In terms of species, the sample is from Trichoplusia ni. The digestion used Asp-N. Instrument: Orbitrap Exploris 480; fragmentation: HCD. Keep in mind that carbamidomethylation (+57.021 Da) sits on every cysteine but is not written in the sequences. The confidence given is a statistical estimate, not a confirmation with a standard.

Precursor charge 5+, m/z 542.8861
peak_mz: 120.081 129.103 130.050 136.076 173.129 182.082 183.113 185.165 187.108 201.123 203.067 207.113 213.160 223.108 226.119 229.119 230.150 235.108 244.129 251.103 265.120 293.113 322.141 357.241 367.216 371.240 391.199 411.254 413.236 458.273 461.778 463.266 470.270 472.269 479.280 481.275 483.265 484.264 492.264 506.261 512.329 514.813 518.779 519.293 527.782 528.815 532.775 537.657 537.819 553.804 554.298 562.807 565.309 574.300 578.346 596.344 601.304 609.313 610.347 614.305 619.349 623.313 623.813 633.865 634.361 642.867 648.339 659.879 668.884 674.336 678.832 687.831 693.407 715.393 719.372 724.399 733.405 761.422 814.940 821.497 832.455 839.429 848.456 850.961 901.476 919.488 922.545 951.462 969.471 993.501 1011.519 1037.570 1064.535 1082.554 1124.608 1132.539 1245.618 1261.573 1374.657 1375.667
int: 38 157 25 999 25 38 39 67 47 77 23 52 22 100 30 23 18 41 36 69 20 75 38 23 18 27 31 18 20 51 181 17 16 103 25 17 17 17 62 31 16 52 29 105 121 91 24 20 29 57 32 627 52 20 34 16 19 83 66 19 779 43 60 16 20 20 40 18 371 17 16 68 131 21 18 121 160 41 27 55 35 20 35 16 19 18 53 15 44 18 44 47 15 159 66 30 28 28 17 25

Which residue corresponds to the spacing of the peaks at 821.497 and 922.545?
Gap 101.048: threonine (T), residue mass 101.048.

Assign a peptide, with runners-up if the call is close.
DKFKEISYAYEVLSDTKKRQVY
Estimated confidence: near certain

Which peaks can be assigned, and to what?
  136.08 imm Y
  619.35 y10^2
  562.81 y9^2
  668.88 y11^2
  461.78 y7^2
  733.41 y12^2
  1082.55 b9
  693.41 y5
  724.40 y12-H2O^2
  519.29 b4
  223.11 SY-CO internal
  201.12 IS internal
  293.11 YE internal
  251.10 SY internal
  687.83 b11^2
  185.17 VL-CO internal
  1124.61 y9
  610.35 y10-H2O^2
  623.81 b10^2 iso1
  553.80 y9-H2O^2
  821.50 y6
  922.55 y7
  565.31 y4
  207.11 YA-CO internal
  1037.57 y8
  1011.52 b8
  623.31 b10^2
  235.11 YA internal
  761.42 b6
  648.34 b5
  183.11 IS-H2O internal
  182.08 y1
  322.14 SYA internal
  120.08 imm F
  244.13 b2
  848.46 b7
  554.30 y9-NH3^2
  391.20 b3
  506.26 b8^2
  226.12 b2-H2O
  1245.62 b10
  814.94 y13^2
  1375.67 b11 iso1
  173.13 IS-CO internal
  532.78 b9-H2O^2
  203.07 SD internal
  229.12 EV internal
  213.16 VL internal
  413.24 y10^3
  265.12 YE-CO internal
  614.31 b10-H2O^2
  411.25 y6^2
  993.50 b8-H2O
  230.15 TK internal
  659.88 y11-H2O^2
  1374.66 b11
  678.83 b11-H2O^2
  512.33 KRQV internal
  1064.54 b9-H2O

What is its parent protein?
DnaJ homolog subfamily A member 2-like (LOC113501015, A0A7E5WAV9), residues 42 to 63.

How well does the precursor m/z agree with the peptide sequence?
Calculated m/z: 542.8876; error: -2.7 ppm.

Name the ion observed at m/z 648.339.
m/z 648.339 is assigned as b5, that is, the first 5 residues (DKFKE), charge 1+.